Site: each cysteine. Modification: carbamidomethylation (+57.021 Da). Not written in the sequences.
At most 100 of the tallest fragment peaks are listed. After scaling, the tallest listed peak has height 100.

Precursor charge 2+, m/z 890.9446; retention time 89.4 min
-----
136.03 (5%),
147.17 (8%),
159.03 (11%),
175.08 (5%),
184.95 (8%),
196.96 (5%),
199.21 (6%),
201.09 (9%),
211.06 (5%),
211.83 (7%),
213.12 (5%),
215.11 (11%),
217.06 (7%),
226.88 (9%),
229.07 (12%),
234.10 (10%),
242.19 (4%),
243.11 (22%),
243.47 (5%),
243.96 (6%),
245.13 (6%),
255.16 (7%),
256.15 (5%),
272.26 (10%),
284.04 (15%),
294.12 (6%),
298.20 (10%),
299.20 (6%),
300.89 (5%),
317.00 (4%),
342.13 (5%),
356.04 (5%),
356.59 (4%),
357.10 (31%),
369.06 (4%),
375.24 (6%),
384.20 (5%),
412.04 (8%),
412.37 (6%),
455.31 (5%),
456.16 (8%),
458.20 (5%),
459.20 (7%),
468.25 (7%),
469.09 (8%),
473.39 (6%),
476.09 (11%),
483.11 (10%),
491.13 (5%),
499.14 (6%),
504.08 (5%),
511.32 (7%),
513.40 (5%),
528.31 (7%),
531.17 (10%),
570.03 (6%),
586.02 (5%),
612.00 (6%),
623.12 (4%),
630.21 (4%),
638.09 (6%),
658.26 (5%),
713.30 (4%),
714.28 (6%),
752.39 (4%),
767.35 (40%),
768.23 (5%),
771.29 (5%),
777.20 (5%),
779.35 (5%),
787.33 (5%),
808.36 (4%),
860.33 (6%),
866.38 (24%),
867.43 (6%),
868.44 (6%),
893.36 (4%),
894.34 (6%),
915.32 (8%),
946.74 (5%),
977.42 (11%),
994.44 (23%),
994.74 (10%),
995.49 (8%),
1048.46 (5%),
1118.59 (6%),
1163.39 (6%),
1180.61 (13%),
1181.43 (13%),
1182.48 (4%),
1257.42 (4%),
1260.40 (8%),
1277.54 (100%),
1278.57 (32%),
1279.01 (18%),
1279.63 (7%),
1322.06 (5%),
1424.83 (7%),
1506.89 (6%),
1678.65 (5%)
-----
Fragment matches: Imm-W = 159.03, y(1) = 175.08, a(2) = 215.11, b(2) = 243.11, y(2)-NH3 = 255.16, y(2) = 272.26, b(3) = 357.10, y(4)-H2O = 455.31, y(4)-NH3 = 456.16, a(4) = 476.09, b(4) = 504.08, y(6) = 767.35, y(6) M+1 = 768.23, b(6) = 787.33, y(7) = 866.38, y(7) M+1 = 867.43, b(7) = 915.32, y(8)-NH3 = 977.42, y(8) = 994.44, y(9) = 1180.61, y(10) = 1277.54, y(10) M+1 = 1278.57, y(11) = 1424.83
Likeliest peptide: IENFPWQVFFSNPR
Estimated probability: 99%
PTMs: none
Calculated monoisotopic mass: 1779.8733 Da
Mass error: +0.8 ppm
Intensity explained: 45%
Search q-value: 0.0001

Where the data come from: Peptides were produced with trypsin as the protease. Acquired with HCD fragmentation. Fragment tolerance: 0.5 m/z.